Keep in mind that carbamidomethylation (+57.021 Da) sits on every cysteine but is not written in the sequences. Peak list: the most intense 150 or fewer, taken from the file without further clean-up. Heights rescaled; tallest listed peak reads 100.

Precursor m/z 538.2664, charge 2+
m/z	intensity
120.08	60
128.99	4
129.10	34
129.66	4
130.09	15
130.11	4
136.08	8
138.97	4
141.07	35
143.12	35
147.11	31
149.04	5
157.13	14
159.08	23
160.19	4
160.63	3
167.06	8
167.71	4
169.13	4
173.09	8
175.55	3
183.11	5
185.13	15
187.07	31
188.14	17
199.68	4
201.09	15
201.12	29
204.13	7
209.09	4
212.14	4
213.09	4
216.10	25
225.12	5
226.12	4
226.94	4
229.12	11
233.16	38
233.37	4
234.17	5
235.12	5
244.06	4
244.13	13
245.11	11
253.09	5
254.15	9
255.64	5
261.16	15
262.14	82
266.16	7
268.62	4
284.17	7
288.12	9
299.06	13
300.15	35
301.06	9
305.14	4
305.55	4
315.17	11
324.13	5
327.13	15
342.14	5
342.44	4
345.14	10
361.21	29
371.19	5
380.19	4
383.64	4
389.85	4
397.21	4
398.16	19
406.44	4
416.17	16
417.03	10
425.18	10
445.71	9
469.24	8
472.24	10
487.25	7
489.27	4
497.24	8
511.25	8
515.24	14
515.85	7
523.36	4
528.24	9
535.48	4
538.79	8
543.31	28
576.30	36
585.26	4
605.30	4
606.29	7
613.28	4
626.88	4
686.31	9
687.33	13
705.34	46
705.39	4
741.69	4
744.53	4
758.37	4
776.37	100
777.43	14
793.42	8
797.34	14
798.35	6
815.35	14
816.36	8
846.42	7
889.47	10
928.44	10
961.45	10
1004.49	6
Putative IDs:
  ADIAESQVN(+0.98)K | secure, 99%
PTMs: deamidation on N9; Calculated mass: 1074.5193 Da; Precursor mass error: -1.0 ppm; Measured neutral mass: 1074.518 Da; Order not fixed by the main ion series: none
Marked peaks: 129.10 [y1-H2O], 130.09 [y1-NH3], 130.11 [y1-H2O isotope], 147.11 [y1], 159.08 [a2], 187.07 [b2], 244.13 [y2-H2O], 245.11 [y2-NH3], 262.14 [y2], 288.12 [internal AES], 300.15 [b3], 315.17 [internal SQV], 327.13 [internal ESQ-H2O], 345.14 [internal ESQ], 361.21 [y3], 371.19 [b4], 416.17 [internal AESQ], 472.24 [y4-NH3], 489.27 [y4], 576.30 [y5], 687.33 [y6-H2O], 705.34 [y6], 776.37 [y7], 889.47 [y8], 1004.49 [y9]

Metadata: Species: Homo sapiens. Experimental condition: clinical group: histologically normal; time: adult; material: heart; extract: basic reversed-phase peptide fractionation; method: basic reversed-phase fractionation, LTQ Orbitrap Elite; fraction: 19. The digestion used trypsin. Ion dissociation was performed by HCD.